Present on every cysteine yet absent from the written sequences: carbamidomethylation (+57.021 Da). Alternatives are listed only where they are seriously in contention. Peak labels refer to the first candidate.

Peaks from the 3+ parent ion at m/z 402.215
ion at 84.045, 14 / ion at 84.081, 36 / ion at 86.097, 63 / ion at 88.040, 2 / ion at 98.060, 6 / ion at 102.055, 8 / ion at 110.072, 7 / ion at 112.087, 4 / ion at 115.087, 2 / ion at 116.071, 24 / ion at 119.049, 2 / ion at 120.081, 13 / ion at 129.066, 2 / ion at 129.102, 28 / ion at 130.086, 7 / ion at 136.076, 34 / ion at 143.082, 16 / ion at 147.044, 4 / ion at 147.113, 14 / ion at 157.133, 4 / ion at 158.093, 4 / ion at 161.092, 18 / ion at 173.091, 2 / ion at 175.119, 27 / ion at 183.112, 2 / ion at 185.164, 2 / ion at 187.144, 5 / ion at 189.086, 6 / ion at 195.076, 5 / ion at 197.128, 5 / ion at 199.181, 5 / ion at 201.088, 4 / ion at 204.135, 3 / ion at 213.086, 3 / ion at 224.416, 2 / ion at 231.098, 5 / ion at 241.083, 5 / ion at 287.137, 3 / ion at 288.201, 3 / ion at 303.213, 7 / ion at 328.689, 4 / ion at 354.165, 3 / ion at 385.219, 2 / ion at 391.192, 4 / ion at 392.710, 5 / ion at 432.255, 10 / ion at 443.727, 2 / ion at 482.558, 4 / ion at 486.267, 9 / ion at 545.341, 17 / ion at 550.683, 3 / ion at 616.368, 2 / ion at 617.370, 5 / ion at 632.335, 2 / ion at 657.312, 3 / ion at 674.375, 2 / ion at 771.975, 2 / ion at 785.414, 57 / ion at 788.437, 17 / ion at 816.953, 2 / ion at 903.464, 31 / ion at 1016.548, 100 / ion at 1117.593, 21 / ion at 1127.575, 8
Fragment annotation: {"Imm-E-H2O": 84.045, "Imm-L/I": 86.097, "Imm-D": 88.040, "Imm-E": 102.055, "Imm-R-NH3": 112.087, "y1-NH3": 158.093, "a2": 161.092, "y1": 175.119, "b2": 189.086, "y2-NH3": 287.137, "int LDR": 385.219, "y3": 391.192, "y7-NH3²⁺": 443.727, "int TLDR": 486.267, "y5": 632.335, "y6": 788.437, "y7": 903.464, "y8": 1016.548, "y9": 1117.593}
Proposed peptide: STLDRLQSER
Certainty: 0.99
Runners-up: none
Monoisotopic mass: 1203.6208 Da
Bonds covered: 7 of 9
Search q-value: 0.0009
Observed mass: 1203.623 Da
Residues the ladder does not order: L6-Q7, S8-E9

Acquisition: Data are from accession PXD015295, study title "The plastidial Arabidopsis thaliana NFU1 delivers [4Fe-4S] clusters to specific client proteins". This sample is of Arabidopsis thaliana origin. Experimental condition: material: seedlings; time: 14 days; extract: anti-GFP co-immunoprecipitate. Proteins were subjected to digestion with trypsin. Instrument for these spectra: Q Exactive. Fragments with a clear isotope pattern were recalculated as singly charged ions.